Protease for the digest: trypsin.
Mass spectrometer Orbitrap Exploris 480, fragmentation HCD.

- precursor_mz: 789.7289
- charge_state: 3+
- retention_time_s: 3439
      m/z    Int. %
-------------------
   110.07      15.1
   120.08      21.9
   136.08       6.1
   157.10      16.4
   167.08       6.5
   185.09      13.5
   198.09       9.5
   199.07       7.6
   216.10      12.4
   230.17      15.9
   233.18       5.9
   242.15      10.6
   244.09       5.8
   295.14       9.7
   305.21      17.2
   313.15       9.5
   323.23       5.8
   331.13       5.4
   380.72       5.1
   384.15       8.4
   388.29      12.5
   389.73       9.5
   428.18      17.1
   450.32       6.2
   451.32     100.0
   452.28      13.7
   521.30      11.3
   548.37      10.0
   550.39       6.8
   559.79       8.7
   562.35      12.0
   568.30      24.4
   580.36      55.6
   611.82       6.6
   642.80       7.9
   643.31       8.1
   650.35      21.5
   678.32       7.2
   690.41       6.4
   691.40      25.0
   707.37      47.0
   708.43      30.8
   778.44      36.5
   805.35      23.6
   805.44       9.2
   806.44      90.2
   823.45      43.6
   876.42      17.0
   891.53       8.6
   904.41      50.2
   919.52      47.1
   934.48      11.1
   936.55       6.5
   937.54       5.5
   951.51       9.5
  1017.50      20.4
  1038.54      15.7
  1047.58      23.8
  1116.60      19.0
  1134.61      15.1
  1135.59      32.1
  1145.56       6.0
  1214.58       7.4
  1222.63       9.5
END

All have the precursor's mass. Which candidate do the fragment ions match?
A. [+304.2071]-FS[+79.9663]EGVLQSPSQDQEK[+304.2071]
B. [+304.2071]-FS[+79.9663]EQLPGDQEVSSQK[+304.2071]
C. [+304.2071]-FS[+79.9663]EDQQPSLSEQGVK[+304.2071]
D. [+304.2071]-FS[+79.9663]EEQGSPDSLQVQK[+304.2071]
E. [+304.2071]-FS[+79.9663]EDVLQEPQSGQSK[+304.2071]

[+304.2071]-FS[+79.9663]EGVLQSPSQDQEK[+304.2071], listed as A. Matched b and y ions: 15 for A, 2 for B, 3 for C, 2 for D and 2 for E.

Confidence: very strong, 99%
Fragment assignments: 120.08: imm(F), 157.10: GV internal, 167.08: SP-H2O internal, 185.09: SP internal, 198.09: QS-H2O internal, 216.10: QS internal, 242.15: LQ internal, 244.09: QD internal, 295.14: QSP-H2O internal, 305.21: whole tag, 313.15: QSP internal, 331.13: SQD internal, 428.18: PSQD internal, 451.32: y1, 452.28: b1, 521.30: b2-H3PO4, 559.79: y7-NH3²⁺, 562.35: y2-H2O, 568.30: y7²⁺, 580.36: y2, 611.82: y8²⁺, 650.35: b3-H3PO4, 690.41: y3-H2O, 691.40: y3-NH3, 707.37: b4-H3PO4, 708.43: y3, 805.35: b4, 805.44: y4-H2O, 806.44: b5-H3PO4, 823.45: y4, 876.42: a5, 904.41: b5, 919.52: b6-H3PO4, 934.48: y5-NH3, 951.51: y5, 1017.50: b6, 1038.54: y6, 1047.58: b7-H3PO4, 1134.61: b8-H3PO4, 1135.59: y7, 1145.56: b7, 1214.58: b8-H2O, 1222.63: y8